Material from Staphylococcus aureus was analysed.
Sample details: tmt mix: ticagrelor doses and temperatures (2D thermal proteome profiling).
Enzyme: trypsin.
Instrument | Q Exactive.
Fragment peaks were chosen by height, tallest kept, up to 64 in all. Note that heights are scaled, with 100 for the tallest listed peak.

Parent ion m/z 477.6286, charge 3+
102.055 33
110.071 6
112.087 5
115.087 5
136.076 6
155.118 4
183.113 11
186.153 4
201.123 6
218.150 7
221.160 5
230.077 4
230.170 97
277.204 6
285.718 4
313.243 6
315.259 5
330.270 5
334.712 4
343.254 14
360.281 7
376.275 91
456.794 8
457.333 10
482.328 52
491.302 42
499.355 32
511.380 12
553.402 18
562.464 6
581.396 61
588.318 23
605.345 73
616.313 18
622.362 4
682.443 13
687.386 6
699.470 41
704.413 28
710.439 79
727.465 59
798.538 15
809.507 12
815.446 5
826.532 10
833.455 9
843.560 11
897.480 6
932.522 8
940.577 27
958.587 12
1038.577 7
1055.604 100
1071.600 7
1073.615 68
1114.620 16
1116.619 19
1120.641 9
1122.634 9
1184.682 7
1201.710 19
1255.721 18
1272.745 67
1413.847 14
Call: (+229.16)-LRVEVNDK(+229.16) (firm)
Mods: a TMT 6/10/11-plex tag on the N-terminus and a TMT 6/10/11-plex tag on K8; Theoretical neutral mass: 1429.8659 Da; Bond coverage: 7 of 7; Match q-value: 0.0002; Source protein: PTS system glucose-specific EIICBA component (ptsG, Q99X32); Location: 451-458; Neutral mass: 1429.864 Da; Residues the ladder does not order: none
What each peak is:
102.06,immonium E
112.09,immonium R-NH3
230.08,internal-ND
230.17,whole tag
315.26,a1
343.25,b1
376.28,y1
482.33,b2-NH3
491.30,y2
499.36,b2
581.40,b3-NH3
588.32,y3-NH3
605.35,y3
687.39,y4-NH3
699.47,a4
704.41,y4
710.44,b4-NH3
727.47,b4
798.54,a5
809.51,b5-NH3
815.45,y5-H2O
826.53,b5
833.46,y5
932.52,y6
940.58,b6
1038.58,b7-NH3
1055.60,b7
1071.60,y7-NH3